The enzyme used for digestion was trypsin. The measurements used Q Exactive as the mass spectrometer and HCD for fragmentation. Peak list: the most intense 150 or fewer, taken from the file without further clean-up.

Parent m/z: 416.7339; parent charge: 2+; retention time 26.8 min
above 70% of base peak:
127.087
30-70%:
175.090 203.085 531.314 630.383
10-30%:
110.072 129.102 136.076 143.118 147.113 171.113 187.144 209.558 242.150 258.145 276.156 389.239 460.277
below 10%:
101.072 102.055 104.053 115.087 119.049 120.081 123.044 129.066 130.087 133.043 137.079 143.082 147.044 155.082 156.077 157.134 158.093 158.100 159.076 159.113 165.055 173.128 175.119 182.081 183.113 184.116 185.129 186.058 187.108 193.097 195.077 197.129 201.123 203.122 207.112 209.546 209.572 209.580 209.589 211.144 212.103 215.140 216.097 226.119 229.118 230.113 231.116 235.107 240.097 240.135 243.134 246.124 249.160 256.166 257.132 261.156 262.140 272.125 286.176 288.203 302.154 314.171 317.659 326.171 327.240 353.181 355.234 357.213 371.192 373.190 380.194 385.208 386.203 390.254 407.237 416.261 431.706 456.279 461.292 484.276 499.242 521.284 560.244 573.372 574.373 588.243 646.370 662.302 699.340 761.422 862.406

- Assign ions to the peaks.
  y1 +K = 147.113; y2 +E = 276.156; y3 +I = 389.239; y4 +A = 460.277; y5 +A = 531.314; y6 +V = 630.383; y7 +M = 761.422; b2 +AM = 203.085; b3 +V = 302.154; b4 +A = 373.190; y1-H2O = 129.102; y1-NH3 = 130.087; y2-H2O = 258.145; a2 = 175.090; internal-VAA = 242.150; internal-AAI = 256.166; internal-AIE = 314.171; internal-VAAI = 355.234; internal-AAIE = 385.208; immonium E = 102.055; immonium M = 104.053

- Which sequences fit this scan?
  AMVAAIEK
Match confidence: 99%

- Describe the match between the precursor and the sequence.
  A theoretical m/z of 416.7335 puts the error at +1.0 ppm.

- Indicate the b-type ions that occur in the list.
  b2, b3 and b4.

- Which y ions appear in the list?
  y1, y2, y3, y4, y5, y6 and y7.